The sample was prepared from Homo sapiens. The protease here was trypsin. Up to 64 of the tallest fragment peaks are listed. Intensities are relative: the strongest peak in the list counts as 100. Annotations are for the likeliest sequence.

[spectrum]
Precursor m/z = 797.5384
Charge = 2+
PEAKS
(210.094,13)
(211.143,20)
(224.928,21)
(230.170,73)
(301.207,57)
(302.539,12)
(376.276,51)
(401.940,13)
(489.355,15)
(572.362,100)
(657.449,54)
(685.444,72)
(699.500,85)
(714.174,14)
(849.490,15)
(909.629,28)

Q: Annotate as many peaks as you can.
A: {"internal IP": 211.143, "intact tag": 230.170, "b1": 301.207, "y1": 376.276, "y2": 489.355, "b4": 572.362, "a5": 657.449, "b5": 685.444, "y4": 699.500, "y6": 909.629}

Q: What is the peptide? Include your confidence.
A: [TMT6plex]-ALTGIPLPLIK[TMT6plex] (prob. 99%)

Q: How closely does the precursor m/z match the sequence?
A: The expected m/z is 797.5390, making the error -0.8 ppm.